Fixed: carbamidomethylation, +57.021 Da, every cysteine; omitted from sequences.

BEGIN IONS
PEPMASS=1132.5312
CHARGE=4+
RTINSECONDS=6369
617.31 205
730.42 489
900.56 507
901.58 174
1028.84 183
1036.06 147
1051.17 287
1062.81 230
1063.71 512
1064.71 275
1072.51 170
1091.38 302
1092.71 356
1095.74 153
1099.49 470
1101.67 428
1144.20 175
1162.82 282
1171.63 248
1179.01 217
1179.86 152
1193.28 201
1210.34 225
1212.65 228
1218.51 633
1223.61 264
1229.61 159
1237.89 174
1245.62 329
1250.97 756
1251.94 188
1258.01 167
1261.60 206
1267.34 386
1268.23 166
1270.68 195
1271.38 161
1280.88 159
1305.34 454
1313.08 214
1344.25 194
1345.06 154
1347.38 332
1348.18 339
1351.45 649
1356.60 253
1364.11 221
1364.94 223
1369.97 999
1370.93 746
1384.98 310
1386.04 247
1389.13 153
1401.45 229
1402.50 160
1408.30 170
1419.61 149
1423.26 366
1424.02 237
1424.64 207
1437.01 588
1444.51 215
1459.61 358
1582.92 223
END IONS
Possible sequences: none found
Precursor neutral mass: 4526.096 Da

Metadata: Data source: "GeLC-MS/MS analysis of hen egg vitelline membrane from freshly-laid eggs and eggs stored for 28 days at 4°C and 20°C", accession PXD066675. The sample comes from Gallus gallus. Recorded for this sample: strain: Lohmann Tradition laying hens; material: egg vitelline membrane; time: 28 days storage; treatment: storage at 4 °C. Proteins were subjected to digestion with trypsin. Instrument: LTQ Orbitrap Velos. The fragment scans are low resolution (about ±0.5 m/z).